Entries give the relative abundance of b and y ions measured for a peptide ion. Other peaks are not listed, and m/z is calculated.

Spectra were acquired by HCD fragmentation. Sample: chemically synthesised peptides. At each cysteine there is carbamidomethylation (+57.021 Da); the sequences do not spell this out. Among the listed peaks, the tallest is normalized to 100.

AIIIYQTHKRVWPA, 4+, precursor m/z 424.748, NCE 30
185.128|27 b2;
187.108|50 y2;
298.213|10 b3;
373.187|7 y3;
447.259|8 y7(2+);
497.783|13 y8(2+);
561.812|11 y9(2+);
628.357|7 y5;
643.344|100 y10(2+);
699.886|51 y11(2+);
756.452|12 y6;
893.510|8 y7;
994.558|8 y8

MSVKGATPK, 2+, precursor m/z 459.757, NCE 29
147.113|40 y1;
219.080|53 b2;
244.166|100 y2;
345.213|13 y3;
350.721|38 y7(2+);
394.237|80 y8(2+);
473.272|81 y5;
574.302|12 b6;
601.367|82 y6;
675.349|21 b7;
700.435|54 y7;
787.467|71 y8

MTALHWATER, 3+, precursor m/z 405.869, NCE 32
175.119|27 y1;
233.095|5 b2;
400.196|61 y6(2+);
405.209|35 y3;
456.738|8 y7(2+);
476.246|51 y4;
492.257|9 y8(2+);
542.780|10 y9(2+);
662.326|100 y5;
799.385|30 y6;
912.469|6 y7

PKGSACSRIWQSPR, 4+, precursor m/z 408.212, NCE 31
136.589|6 y2(2+);
175.119|42 y1;
180.106|3 y3(2+);
221.126|5 b5(2+);
226.155|22 b2;
272.172|80 y2;
282.141|6 b8(3+);
283.176|5 b3;
359.204|100 y3;
370.208|6 b4;
381.862|5 b10(3+);
397.201|1 y9(3+);
422.708|36 b8(2+);
424.549|1 b11(3+);
441.246|7 b5;
471.767|9 y7(2+);
479.250|29 b9(2+);
487.262|34 y4;
511.597|4 y13(3+);
515.283|88 y8(2+);
572.290|26 b10(2+);
595.298|44 y9(2+);
601.276|2 b6;
630.817|5 y10(2+);
636.319|6 b11(2+);
673.342|6 y5;
674.333|4 y11(2+);
702.844|5 y12(2+);
786.426|4 y6;
844.409|1 b8;
957.493|1 b9

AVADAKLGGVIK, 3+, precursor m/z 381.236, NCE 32
147.113|89 y1;
171.113|56 b2;
242.150|2 b3;
260.197|61 y2;
357.177|3 b4;
357.747|24 y7(2+);
359.265|4 y3;
393.266|39 y8(2+);
416.287|10 y4;
450.779|24 y9(2+);
473.308|68 y5;
486.298|34 y10(2+);
535.832|2 y11(2+);
556.309|4 b6;
586.392|100 y6;
714.487|21 y7;
785.524|15 y8;
900.551|8 y9;
971.588|2 y10

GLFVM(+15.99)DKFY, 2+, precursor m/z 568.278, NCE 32
171.113|33 b2;
182.081|91 y1;
318.181|52 b3;
329.150|19 y2;
409.691|11 y6(2+);
417.250|6 b4;
457.245|17 y3;
483.225|19 y7(2+);
572.271|27 y4;
719.307|100 y5;
807.407|9 b7;
818.375|55 y6;
954.475|14 b8;
965.444|28 y7

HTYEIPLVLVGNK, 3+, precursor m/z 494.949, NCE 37
147.113|17 y1;
239.114|44 b2;
261.156|18 y2;
265.668|2 y5(2+);
266.114|6 b4(2+);
318.177|63 y3;
371.182|4 b6(2+);
402.177|13 b3;
417.246|59 y4;
420.271|7 y8(2+);
530.330|50 y5;
531.220|88 b4;
629.398|47 y6;
644.304|100 b5;
741.357|7 b6;
742.482|16 y7;
839.535|11 y8;
854.441|13 b7;
953.509|3 b8

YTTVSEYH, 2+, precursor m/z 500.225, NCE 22
156.077|7 y1;
265.118|48 b2;
319.140|7 y2;
366.166|3 b3;
368.169|5 y6(2+);
418.693|2 y7(2+);
448.183|3 y3;
465.234|3 b4;
535.215|35 y4;
634.283|20 y5;
735.331|100 y6;
836.378|19 y7

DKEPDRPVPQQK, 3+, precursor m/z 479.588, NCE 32
147.113|17 y1;
244.129|14 b2;
275.171|8 y2;
373.172|23 b3;
426.756|12 y7(2+);
469.241|9 b8(2+);
500.283|23 y4;
517.767|3 b9(2+);
532.796|100 y9(2+);
581.796|4 b10(2+);
597.317|50 y10(2+);
696.404|4 y6;
937.474|3 b8

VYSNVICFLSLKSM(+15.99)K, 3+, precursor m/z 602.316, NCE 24
147.113|2 y1;
263.139|16 b2;
464.214|2 b4;
509.275|2 y4;
563.282|4 b5;
565.291|5 y9(2+);
621.833|19 y10(2+);
671.367|6 y11(2+);
709.391|4 y6;
728.389|10 y12(2+);
771.905|100 y13(2+);
822.475|2 y7;
853.436|27 y14(2+);
969.544|2 y8;
1129.574|3 y9

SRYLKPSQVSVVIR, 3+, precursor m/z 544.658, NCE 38
175.119|65 y1;
244.140|15 b2;
288.203|9 y2;
373.221|12 b6(2+);
387.271|18 y3;
407.204|14 b3;
416.737|3 b7(2+);
486.340|17 y4;
492.795|6 y9(2+);
520.288|43 b4;
530.301|4 b9(2+);
573.372|100 y5;
623.351|3 b11(2+);
648.383|63 b5;
672.440|69 y6;
672.885|3 b12(2+);
800.499|28 y7;
832.468|3 b7;
887.531|27 y8;
960.526|4 b8;
984.584|20 y9

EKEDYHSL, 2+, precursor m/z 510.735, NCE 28
110.071|11 imm(H);
132.102|8 y1;
219.134|52 y2;
258.145|7 b2;
356.193|22 y3;
387.187|9 b3;
401.672|16 b6(2+);
445.188|44 b7(2+);
446.214|36 y7(2+);
519.256|30 y4;
634.283|38 y5;
665.278|3 b5;
763.326|100 y6;
802.337|21 b6;
889.369|9 b7;
891.421|2 y7